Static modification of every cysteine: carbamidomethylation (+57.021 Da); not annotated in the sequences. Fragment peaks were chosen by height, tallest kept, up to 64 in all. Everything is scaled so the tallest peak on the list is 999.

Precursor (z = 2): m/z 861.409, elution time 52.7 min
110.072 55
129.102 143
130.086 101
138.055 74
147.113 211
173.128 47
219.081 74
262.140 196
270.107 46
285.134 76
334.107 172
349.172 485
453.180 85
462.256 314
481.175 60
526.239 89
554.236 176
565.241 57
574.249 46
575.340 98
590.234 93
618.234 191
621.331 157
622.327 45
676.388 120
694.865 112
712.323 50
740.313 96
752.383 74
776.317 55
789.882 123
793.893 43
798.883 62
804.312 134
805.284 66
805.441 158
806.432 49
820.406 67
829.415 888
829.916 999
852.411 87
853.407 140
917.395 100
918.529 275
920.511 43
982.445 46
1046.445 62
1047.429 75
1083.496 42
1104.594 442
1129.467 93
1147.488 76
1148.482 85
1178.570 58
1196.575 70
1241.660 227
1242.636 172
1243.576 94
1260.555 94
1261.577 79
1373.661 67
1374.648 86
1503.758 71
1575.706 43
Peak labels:
110.072 immonium H
129.102 y1-H2O
130.086 y1-NH3
147.113 y1
219.081 b2
262.140 y2
270.107 b3-CH4SO
285.134 internal-FH
334.107 b3
349.172 y3
453.180 a4
462.256 y4
481.175 b4
554.236 b5-CH4SO
565.241 b9-H2O 2+
574.249 b9 2+
575.340 y5
618.234 b5
621.331 y10 2+
676.388 y6
694.865 y11 2+
740.313 b6-CH4SO
752.383 y12 2+
776.317 a6
804.312 b6
805.441 y7
829.415 p-CH4SO 2+
829.916 p-CH4SO 2+ 13C
852.411 p-H2O 2+
917.395 b7
982.445 b8-CH4SO
1046.445 b8
1083.496 b9-CH4SO
1104.594 y9
1129.467 b9-H2O
1147.488 b9
1148.482 b9 13C
1196.575 b10-CH4SO
1241.660 y10
1373.661 b11
1503.758 y12
1575.706 b13
Peptide candidates:
1) AM(ox)DFHWIETILSDK - 0.99
Modifications: oxidation on M2 | Formula: C78H116N18O24S | Cleavages seen: 12 of 13 | From protein: CMP-N-acetylneuraminate-beta-galactosamide-alpha-2,3-sialyltransferase 4 (ST3GAL4, Q11206) | Residues: 194-207 | Precursor neutral mass: 1720.803 Da

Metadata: The analysed material came from Homo sapiens. The digesting enzyme was trypsin. The experiment used HCD for fragmentation.